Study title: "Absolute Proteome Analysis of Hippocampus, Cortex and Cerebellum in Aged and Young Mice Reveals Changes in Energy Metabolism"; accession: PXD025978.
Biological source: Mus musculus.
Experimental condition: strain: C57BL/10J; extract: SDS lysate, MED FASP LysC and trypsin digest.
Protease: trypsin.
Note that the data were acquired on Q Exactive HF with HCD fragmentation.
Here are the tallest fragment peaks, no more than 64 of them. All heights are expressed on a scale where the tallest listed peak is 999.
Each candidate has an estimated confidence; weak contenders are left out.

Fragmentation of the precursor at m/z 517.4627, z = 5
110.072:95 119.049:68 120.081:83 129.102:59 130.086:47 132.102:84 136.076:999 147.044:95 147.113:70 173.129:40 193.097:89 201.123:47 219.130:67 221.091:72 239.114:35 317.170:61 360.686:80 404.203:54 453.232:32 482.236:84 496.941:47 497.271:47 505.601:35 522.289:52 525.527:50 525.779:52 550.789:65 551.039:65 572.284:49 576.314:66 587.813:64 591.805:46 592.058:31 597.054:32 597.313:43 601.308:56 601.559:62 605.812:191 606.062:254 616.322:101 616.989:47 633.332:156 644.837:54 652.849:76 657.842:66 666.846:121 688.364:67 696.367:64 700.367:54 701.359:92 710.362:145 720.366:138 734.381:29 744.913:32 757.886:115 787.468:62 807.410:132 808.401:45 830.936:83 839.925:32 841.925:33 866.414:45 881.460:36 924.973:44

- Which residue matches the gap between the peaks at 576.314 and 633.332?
  Delta = 57.018; match: glycine (G) (residue mass 57.021).

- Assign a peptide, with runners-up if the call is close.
  YGYTHLSTGDLLRAEVSSGSERGK, 0.99

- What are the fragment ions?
  * 136.076 = immonium Y
* 633.332 = y6
* 720.366 = y7
* 110.072 = immonium H
* 193.097 = a2
* 830.936 = y16 2+
* 360.686 = y7 2+
* 221.091 = b2
* 147.113 = y1
* 688.364 = y13 2+
* 576.314 = y5
* 317.170 = y6 2+
* 129.102 = y1-H2O
* 404.203 = y8 2+
* 700.367 = y20 3+
* 201.123 = internal LS
* 497.271 = y14 3+ isotope
* 130.086 = y1-NH3
* 616.989 = y18 3+
* 496.941 = y14 3+
* 924.973 = y18 2+
* 173.129 = internal LS-CO
* 881.460 = y17 2+
* 239.114 = internal TH
* 744.913 = y14 2+

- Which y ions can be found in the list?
  y1, y5, y6, y7, y8, y13, y14, y16, y17, y18 and y20.

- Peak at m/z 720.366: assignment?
  The ion observed at m/z 720.366 is y7. It represents the last 7 residues (SGSERGK), charge 1+.

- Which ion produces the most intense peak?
  The ion observed at m/z 136.076 is immonium Y. It represents the immonium ion of tyrosine.